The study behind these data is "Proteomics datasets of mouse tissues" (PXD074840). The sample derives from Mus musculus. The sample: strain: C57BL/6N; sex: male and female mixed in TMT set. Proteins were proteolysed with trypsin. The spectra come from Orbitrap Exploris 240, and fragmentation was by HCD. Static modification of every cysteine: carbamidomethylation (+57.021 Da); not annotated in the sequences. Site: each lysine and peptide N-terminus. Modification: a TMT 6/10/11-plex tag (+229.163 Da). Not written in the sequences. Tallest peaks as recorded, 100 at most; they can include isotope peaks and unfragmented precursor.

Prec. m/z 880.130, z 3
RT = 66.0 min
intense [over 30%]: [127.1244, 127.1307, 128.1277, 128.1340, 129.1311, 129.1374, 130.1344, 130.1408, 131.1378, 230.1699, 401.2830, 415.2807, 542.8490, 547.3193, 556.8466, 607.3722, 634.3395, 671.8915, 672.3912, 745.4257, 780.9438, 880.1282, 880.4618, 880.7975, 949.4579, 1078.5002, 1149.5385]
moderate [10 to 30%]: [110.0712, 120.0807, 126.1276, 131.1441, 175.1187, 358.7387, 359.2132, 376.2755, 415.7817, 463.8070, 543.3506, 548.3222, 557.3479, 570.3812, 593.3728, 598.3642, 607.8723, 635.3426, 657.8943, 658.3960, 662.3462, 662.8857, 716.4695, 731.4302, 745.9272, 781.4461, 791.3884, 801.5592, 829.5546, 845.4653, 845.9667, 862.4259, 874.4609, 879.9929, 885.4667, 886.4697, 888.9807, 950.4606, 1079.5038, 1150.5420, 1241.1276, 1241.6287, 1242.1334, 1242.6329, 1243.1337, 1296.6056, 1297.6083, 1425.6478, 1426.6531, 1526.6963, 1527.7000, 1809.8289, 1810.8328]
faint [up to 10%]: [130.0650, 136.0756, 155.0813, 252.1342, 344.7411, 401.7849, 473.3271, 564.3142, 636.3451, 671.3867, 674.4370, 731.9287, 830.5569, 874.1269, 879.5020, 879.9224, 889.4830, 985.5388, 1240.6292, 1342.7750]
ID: EKLPWTEFAESAEDGLTTR
Match probability: 99%
Chemical formula: C112[13C]8H186N26[15N]2O38
Calculated monoisotopic mass: 2637.3692 Da
Explained intensity: 77%
Bond coverage: 15 of 18
Protein: Beta-ureidopropionase (Upb1, Q8VC97)
Taxon: Mus musculus
Residues whose order the peaks leave open: G15-T18
Annotation: 120.0807 is imm. F | 126.1276 is reporter | 127.1244 is reporter | 127.1307 is reporter | 128.1277 is reporter | 128.1340 is reporter | 129.1311 is reporter | 129.1374 is reporter | 130.1344 is reporter | 130.1408 is reporter | 131.1378 is reporter | 131.1441 is reporter | 175.1187 is y1 | 230.1699 is intact tag | 358.7387 is b2^2 | 359.2132 is b1 | 415.2807 is b3^2 | 415.7817 is b3^2+i | 463.8070 is b4^2 | 547.3193 is y5 | 548.3222 is y5+i | 556.8466 is b5^2 | 557.3479 is b5^2+i | 598.3642 is b6-18^2 | 607.3722 is b6^2 | 607.8723 is b6^2+i | 662.3462 is y6 | 662.8857 is b7-18^2 | 671.8915 is b7^2 | 672.3912 is b7^2+i | 716.4695 is b2 | 745.4257 is b8^2 | 745.9272 is b8^2+i | 780.9438 is b9^2 | 781.4461 is b9^2+i | 791.3884 is y7 | 801.5592 is a3 | 829.5546 is b3 | 830.5569 is b3+i | 845.4653 is b10^2 | 845.9667 is b10^2+i | 862.4259 is y8 | 874.1269 is parent-18^3 | 874.4609 is parent-18^3+i | 880.1282 is parent^3 | 880.4618 is parent^3+i | 880.7975 is parent^3+2i | 888.9807 is b11^2 | 889.4830 is b11^2+i | 949.4579 is y9 | 950.4606 is y9+i | 1078.5002 is y10 | 1079.5038 is y10+i | 1149.5385 is y11 | 1150.5420 is y11+i | 1296.6056 is y12 | 1297.6083 is y12+i | 1342.7750 is b7 | 1425.6478 is y13 | 1426.6531 is y13+i | 1526.6963 is y14 | 1527.7000 is y14+i | 1809.8289 is y16 | 1810.8328 is y16+i